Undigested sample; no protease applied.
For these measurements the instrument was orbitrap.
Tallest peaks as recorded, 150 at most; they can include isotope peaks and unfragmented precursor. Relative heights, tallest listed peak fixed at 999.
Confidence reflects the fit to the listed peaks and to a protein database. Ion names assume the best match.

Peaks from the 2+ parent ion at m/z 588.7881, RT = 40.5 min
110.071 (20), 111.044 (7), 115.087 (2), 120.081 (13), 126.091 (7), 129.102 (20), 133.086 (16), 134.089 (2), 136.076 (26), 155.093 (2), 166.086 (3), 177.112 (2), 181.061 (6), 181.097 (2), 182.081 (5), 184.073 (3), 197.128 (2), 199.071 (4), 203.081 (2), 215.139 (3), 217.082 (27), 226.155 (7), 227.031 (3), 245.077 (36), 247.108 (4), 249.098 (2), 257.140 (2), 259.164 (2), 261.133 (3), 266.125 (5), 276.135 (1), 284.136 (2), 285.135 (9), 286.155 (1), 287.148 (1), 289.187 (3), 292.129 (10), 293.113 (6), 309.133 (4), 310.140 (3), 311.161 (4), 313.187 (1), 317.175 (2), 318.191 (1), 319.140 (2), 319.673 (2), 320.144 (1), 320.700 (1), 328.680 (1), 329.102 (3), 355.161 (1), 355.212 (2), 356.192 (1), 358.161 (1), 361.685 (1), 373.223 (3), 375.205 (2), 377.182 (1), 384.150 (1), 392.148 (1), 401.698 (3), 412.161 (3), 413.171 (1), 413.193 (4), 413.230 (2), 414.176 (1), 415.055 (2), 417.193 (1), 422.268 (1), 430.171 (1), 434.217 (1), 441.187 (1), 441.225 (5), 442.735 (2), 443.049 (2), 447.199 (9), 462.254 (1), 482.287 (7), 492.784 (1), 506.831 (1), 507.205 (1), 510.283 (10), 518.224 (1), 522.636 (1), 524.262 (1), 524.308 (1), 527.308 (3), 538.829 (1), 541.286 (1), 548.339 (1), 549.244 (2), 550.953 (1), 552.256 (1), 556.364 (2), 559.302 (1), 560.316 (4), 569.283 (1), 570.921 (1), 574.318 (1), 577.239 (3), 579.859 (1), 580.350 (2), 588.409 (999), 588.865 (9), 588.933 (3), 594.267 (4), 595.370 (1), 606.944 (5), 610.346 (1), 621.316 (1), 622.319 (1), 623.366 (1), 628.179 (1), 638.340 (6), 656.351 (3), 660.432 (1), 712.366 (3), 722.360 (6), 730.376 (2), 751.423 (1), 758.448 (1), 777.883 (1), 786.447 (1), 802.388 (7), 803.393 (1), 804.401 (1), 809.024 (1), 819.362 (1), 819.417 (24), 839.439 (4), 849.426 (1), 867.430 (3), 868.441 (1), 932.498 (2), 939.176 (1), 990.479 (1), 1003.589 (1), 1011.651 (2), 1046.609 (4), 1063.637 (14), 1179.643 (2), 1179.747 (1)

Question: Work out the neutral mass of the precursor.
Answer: Neutral mass = 2 × (m/z − 1.00728) = 1175.562 Da.

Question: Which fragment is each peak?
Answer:
- 110.071: imm H
- 120.081: imm F
- 136.076: imm Y
- 182.081: y1
- 217.082: a2
- 226.155: internal PK
- 245.077: b2
- 257.140: internal FH-CO
- 266.125: internal HQ
- 285.135: internal FH
- 292.129: y2-H2O
- 293.113: y2-NH3
- 310.140: y2
- 358.161: b3
- 361.685: y5++
- 373.223: internal PKF
- 401.698: y6-NH3++
- 413.193: internal FHQ
- 413.230: internal KFH
- 430.171: y3-NH3
- 434.217: b7++
- 447.199: y3
- 510.283: internal PKFH
- 541.286: internal KFHQ
- 577.239: y4-NH3
- 594.267: y4
- 638.340: internal PKFHQ
- 712.366: b6-H2O
- 722.360: y5
- 730.376: b6
- 802.388: y6-NH3
- 803.393: y6-NH3 isotope
- 819.417: y6
- 839.439: a7
- 849.426: b7-H2O
- 867.430: b7
- 868.441: b7 isotope
- 932.498: y7

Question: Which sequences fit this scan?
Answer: DELPKFHQY - very high